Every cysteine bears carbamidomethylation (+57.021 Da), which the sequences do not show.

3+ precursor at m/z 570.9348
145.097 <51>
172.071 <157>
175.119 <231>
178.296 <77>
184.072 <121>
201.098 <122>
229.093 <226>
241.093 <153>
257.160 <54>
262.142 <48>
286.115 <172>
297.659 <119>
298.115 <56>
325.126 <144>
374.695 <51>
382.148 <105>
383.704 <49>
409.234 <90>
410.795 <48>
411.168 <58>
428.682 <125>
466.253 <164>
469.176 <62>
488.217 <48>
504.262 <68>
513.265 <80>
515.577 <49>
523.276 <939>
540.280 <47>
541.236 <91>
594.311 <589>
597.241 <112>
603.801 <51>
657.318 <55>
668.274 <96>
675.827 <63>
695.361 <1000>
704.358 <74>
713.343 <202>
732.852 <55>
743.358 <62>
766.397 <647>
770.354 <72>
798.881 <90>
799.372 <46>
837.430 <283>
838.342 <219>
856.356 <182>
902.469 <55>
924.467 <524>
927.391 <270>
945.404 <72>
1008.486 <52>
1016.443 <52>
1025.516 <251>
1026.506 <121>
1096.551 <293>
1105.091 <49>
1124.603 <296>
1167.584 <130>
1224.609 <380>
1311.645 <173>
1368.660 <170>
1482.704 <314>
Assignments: 175.119 y(1), 409.234 y(3), 466.253 y(4), 523.276 y(5), 262.142 y(5)^2, 594.311 y(6), 297.659 y(6)^2, 695.361 y(7), 766.397 y(8), 383.704 y(8)^2, 837.430 y(9), 924.467 y(10), 1025.516 y(11), 513.265 y(11)^2, 1096.551 y(12), 1167.584 y(13), 1224.609 y(14), 1311.645 y(15), 1368.660 y(16), 713.343 y(17)^2, 1482.704 y(18), 798.881 y(20)^2, 172.071 b(3), 229.093 b(4), 286.115 b(5), 945.404 b(14), 1016.443 b(15), 374.695 y(8)-H2O^2, 1008.486 y(11)-NH3, 504.262 y(11)-H2O^2, 603.801 y(14)-H2O^2, 675.827 y(16)-H2O^2, 732.852 y(18)-H2O^2, 325.126 b(6)-H2O, 382.148 b(7)-H2O, 469.176 b(8)-H2O, 597.241 b(10)-H2O, 668.274 b(11)-H2O, 856.356 b(13)-H2O, 927.391 b(14)-H2O, 201.098 a(4)
Ranking:
  GGGGGGGSGAATSAATAGGPHR [almost certain, 99%]
Chemical formula: C66H107N27O27
Calculated mass: 1709.7830 Da
Precursor error: -0.2 ppm
Intensity explained: 81%
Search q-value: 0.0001
Organism: Mus musculus
Neutral mass: 1709.783 Da
Order not fixed by the main ion series: P20-H21

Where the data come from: Species sampled: Mus musculus. Sample details: strain: GC-1 spermatogonial cell line; material: cell lysate; extract: anti-Flag immunoprecipitation, in-gel digest. Digestion of the proteins employed trypsin. MS used: Orbitrap Fusion Lumos. Processing: isotope clusters collapsed and converted to charge 1; other peaks left as measured.